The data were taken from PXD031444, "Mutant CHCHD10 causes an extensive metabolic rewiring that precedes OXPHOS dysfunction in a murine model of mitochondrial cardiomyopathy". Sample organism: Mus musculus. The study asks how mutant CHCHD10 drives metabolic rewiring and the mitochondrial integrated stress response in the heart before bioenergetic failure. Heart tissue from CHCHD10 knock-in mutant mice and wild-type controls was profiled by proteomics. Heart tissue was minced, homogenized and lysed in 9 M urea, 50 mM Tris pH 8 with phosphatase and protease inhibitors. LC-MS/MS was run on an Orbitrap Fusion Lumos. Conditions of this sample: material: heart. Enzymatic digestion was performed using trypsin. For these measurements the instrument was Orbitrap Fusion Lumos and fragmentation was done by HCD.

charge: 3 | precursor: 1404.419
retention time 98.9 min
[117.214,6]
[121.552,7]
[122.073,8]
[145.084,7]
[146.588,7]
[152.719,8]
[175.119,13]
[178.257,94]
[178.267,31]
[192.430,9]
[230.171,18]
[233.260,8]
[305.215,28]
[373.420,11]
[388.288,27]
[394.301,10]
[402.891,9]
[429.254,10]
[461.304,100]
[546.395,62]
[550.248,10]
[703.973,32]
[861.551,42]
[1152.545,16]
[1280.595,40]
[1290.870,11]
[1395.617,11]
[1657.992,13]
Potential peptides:
1. LK(tmtpro)PAFIK(tmtpro)PYGTVTAANSSFLTDGASAMLIMSEDR [tentative, 60%]
Fragment annotation: 546.40 b2; 861.55 b5; 1280.60 y12; 703.97 b7++; 305.22 whole tag; 1152.55 y10; 175.12 y1; 1395.62 y13; 429.25 internal-AMLI